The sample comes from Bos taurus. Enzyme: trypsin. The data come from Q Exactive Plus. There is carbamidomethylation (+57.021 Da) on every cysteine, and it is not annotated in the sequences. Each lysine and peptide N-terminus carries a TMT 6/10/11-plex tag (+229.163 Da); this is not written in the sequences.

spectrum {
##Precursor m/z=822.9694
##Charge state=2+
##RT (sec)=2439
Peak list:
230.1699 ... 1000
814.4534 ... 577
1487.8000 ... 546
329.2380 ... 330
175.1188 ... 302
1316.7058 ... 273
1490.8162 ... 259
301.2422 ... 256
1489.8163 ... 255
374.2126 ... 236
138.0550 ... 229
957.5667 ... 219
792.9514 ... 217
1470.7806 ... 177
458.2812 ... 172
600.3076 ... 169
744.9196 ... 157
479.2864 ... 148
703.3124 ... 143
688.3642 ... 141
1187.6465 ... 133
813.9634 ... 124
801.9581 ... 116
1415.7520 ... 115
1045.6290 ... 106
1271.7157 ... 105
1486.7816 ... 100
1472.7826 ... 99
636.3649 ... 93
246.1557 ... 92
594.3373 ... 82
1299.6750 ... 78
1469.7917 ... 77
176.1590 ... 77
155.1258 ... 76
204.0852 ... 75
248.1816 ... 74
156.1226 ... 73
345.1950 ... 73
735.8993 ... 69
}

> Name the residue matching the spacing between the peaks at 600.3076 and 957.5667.
Observed difference: 357.2591. Matching residue: lysine (K) with a TMT 6/10/11-plex tag. Residue mass: 357.2579.

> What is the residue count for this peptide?
Residue count: 10.

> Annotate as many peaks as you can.
| m/z | ion |
|---|---|
| 175.12 | y1 |
| 246.16 | y2 |
| 374.21 | y3 |
| 600.31 | y5 |
| 957.57 | y6 |
| 479.29 | y6++ |
| 1187.65 | y8 |
| 594.34 | y8++ |
| 1316.71 | y9 |
| 329.24 | b1 |
| 458.28 | b2 |
| 688.36 | b4 |
| 1045.63 | b5 |
| 1271.72 | b7 |
| 636.36 | b7++ |
| 1299.68 | y9-NH3 |
| 301.24 | a1 |
| 813.96 | parent-H2O++ |
| 814.45 | parent-NH3++ |
| 230.17 | intact tag |

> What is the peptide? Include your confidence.
VETEKPEQAR, probability 0.99